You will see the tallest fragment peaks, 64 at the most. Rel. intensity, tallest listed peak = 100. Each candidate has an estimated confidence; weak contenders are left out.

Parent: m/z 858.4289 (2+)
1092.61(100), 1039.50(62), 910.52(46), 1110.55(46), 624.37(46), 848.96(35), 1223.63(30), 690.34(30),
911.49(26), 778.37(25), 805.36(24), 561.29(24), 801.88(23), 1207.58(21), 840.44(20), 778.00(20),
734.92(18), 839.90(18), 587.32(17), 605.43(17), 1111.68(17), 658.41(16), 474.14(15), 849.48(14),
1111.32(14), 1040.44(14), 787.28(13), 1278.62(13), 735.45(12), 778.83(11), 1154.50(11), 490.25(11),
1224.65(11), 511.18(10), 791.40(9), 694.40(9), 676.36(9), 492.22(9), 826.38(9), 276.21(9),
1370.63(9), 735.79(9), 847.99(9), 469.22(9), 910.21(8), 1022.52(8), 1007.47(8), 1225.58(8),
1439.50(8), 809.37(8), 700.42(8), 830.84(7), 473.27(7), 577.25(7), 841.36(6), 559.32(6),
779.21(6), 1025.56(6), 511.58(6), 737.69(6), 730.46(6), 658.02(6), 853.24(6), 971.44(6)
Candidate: LPGGLADPGEDFATTVR (confidence 90%)
Modifications: none
Elemental formula: C75H118N20O26
Monoisotopic mass: 1714.8526 Da
Explained intensity: 29%
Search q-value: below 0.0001
Organism: Prymnesium parvum
Fragment ions: 624.37 b7; 676.36 y6-H2O; 694.40 y6; 778.37 b9; 791.40 y7-H2O; 801.88 y16^2+; 809.37 y7; 848.96 precursor-H2O^2+; 1022.52 b11; 1092.61 y10; 1207.58 y11; 1278.62 y12

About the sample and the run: The sample derives from Prymnesium parvum. Sample conditions: strain: 12B1; material: lyophilized cell pellet; extract: tryptic peptides (urea/SDS lysate). Digestion: trypsin. Precursors were fragmented using CID; instrument: Orbitrap Fusion. Fragment m/z values are accurate only to about 0.5.